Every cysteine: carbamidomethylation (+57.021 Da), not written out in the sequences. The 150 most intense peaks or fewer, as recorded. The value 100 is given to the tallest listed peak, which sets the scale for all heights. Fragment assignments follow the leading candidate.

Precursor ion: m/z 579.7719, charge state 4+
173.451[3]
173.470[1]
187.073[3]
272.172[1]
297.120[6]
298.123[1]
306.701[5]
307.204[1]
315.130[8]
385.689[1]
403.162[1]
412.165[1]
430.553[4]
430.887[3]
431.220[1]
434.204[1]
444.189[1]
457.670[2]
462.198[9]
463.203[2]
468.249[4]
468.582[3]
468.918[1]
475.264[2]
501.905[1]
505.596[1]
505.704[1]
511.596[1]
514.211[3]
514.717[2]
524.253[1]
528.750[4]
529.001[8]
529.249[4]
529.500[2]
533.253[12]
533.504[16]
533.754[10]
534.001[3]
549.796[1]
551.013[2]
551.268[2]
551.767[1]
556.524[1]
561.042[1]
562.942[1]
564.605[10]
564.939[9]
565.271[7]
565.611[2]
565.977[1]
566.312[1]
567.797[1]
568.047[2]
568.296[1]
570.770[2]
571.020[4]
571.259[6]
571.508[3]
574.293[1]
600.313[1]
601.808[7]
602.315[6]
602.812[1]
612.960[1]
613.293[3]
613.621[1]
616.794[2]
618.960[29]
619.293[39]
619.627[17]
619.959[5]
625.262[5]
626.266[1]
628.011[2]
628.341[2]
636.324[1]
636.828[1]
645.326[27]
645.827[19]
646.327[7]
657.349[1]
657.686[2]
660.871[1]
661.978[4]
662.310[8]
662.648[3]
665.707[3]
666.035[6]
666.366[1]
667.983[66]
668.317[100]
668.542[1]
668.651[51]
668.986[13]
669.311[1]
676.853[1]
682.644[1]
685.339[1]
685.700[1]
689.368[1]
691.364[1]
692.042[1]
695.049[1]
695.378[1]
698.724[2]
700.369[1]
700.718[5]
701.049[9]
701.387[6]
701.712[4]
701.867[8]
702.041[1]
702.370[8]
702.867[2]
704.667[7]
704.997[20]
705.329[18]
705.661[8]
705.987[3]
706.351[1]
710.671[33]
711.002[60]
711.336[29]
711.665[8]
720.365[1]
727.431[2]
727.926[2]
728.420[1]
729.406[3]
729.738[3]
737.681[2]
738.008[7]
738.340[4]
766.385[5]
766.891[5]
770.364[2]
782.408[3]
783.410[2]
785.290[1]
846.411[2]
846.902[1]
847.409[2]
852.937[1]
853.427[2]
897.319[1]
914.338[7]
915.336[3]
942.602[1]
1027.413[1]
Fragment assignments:
529.25 → y4
770.36 → y7
385.69 → y7^2
601.81 → y10^2
645.33 → y11^2
430.55 → y11^3
701.87 → y12^2
468.25 → y12^3
766.39 → y13^2
846.41 → y14^2
564.61 → y14^3
618.96 → y15^3
667.98 → y16^3
710.67 → y17^3
533.25 → y17^4
551.01 → y18^4
187.07 → b2
315.13 → b3
462.20 → b4
625.26 → b5
785.29 → b6
914.34 → b7
1027.41 → b8
636.32 → y11-H2O^2
297.12 → b3-H2O
444.19 → b4-H2O
897.32 → b7-NH3
434.20 → a4
403.16 → int(CEL)
298.12 → b3-H2O 13C
430.89 → y11^3 13C
431.22 → y11^3 13C2
463.20 → b4 13C
468.58 → y12^3 13C
468.92 → y12^3 13C2
533.50 → y17^4 13C
533.75 → y17^4 13C2
534.00 → y17^4 13C3
551.27 → y18^4 13C
564.94 → y14^3 13C
565.27 → y14^3 13C2
619.29 → y15^3 13C
619.63 → y15^3 13C2
619.96 → y15^3 13C3
626.27 → b5 13C
636.83 → y11-H2O^2 13C
645.83 → y11^2 13C
646.33 → y11^2 13C2
668.32 → y16^3 13C
668.65 → y16^3 13C2
668.99 → y16^3 13C3
702.37 → y12^2 13C
702.87 → y12^2 13C2
711.00 → y17^3 13C
711.34 → y17^3 13C2
711.67 → y17^3 13C3
766.89 → y13^2 13C
915.34 → b7 13C
Proposed sequence: DAQFYCELSYRLPSGNHMK
Probability: 99%
Lower-ranked matches: none found
PTMs: only the fixed ones | Molecular formula: C101H150N28O31S2 | Theoretical neutral mass: 2315.0463 Da | Mass error: +5.2 ppm | Intensity explained: 73% | Protein's organism: Mus musculus | Observed mass: 2315.058 Da | Order not fixed by the main ion series: Y10-L12, P13-G15, N16-K19

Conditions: Sampled organism(s): Mus musculus. The sample: run type: fraction series; strain: C57BL/6; material: cerebellum; extract: synaptosome fraction; treatment: DSSO cross-linking; fraction: SCX fraction 18. Enzyme: trypsin. Mass spectrometer: LTQ Orbitrap Elite. Fragmentation method: CID.